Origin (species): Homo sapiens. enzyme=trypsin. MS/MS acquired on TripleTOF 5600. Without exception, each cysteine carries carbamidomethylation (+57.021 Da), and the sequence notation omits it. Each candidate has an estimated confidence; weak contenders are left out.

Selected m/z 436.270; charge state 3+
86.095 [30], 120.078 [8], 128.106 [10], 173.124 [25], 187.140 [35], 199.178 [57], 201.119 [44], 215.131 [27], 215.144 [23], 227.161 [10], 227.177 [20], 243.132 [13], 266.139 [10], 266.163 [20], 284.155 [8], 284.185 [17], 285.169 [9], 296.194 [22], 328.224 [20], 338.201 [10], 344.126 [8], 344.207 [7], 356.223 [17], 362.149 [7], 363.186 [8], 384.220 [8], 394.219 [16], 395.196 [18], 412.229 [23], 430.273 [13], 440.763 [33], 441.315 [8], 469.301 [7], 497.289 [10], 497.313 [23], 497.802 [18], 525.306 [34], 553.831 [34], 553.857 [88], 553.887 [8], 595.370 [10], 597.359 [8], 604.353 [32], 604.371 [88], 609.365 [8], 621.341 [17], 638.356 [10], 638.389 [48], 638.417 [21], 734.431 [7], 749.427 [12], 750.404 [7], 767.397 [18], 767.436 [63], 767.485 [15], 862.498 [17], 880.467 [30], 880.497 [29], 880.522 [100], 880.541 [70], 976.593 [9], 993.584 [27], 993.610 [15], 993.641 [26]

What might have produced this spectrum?
VTLILELLQHK (prob. 99%)

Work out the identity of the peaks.
412.23 = y3 +QHK, 525.31 = y4 +L, 638.39 = y5 +L, 767.44 = y6 +E, 384.22 = y6^2, 880.52 = y7 +L, 440.76 = y7^2, 993.61 = y8 +I, 497.31 = y8^2, 553.86 = y9^2 +L, 604.37 = y10^2 +T, 201.12 = b2 +VT, 394.22 = y3-H2O, 395.20 = y3-NH3, 749.43 = y6-H2O, 750.40 = y6-NH3, 862.50 = y7-H2O, 976.59 = y8-NH3, 595.37 = y10-H2O^2, 296.19 = b3-H2O, 173.12 = a2, 430.27 = precursor-H2O^3, 243.13 = internal LE, 328.22 = internal TLI, 469.30 = internal LILE, 86.10 = imm. L/I

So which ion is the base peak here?
It is y7 at m/z 880.522: the last 7 residues (LELLQHK), charge 1+.

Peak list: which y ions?
y3, y4, y5, y6, y7, y8, y9 and y10.

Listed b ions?
b2.

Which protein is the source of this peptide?
HEAT repeat-containing protein 1 (HEATR1, Q9H583), residues 1207 to 1217.